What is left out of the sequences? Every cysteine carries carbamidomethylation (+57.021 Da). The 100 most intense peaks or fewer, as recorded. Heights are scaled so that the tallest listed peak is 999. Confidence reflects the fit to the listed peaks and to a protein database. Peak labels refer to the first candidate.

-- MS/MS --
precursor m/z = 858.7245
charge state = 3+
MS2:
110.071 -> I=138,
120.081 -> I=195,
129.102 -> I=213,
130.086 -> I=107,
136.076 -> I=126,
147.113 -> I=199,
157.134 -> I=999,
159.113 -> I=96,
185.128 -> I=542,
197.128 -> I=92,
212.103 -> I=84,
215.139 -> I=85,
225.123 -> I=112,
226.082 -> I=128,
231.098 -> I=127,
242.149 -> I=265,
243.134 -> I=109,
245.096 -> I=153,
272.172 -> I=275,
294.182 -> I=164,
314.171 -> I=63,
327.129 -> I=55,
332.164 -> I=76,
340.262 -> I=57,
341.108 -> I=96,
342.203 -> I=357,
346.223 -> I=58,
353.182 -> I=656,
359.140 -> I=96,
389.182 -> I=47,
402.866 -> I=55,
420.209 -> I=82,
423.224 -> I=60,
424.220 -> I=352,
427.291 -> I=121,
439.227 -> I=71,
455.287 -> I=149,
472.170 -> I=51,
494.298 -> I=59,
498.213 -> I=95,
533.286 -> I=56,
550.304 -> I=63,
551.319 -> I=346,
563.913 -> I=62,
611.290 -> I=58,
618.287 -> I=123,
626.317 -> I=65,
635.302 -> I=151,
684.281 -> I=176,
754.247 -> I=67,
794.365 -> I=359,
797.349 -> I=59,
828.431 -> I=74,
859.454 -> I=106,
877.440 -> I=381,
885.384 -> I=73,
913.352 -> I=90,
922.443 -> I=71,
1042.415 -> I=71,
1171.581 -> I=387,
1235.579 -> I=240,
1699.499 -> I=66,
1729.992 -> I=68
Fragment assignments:
110.071 immonium H
120.081 immonium F
129.102 y1-H2O
130.086 y1-NH3
147.113 y1
157.134 a2
185.128 b2
294.182 y2
314.171 b3
327.129 int(PND)
359.140 int(PM[Oxidation]N)
439.227 y8++
494.298 y4
498.213 int(CSHL)
551.319 y5
618.287 y11++
797.349 y21+++
877.440 y8
1171.581 y11-CH4SO
1235.579 y11
Ranking:
  ALENDADCSHLLPM[Oxidation]NPNDGSLFK	fairly confident, 90%
Modified residues: oxidation on M14; Molecular formula: C108H168N30O39S2; Calculated monoisotopic mass: 2573.1526 Da; Precursor mass error: -0.4 ppm; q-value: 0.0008; Organism: Mus musculus; Measured neutral mass: 2573.152 Da; Order taken from the database: A1-L2, N4-L12, P13-N15, P16-D18, S20-L21

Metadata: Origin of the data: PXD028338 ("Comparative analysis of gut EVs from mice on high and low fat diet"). The sample was taken from Mus musculus. Conditions of this sample: material: small intestine-derived extracellular vesicles; treatment: high-fat diet; extract: ultracentrifugation and sucrose cushion EV pellet. The protein sample was treated with trypsin for digestion. The mass spectrometer was Q Exactive HF.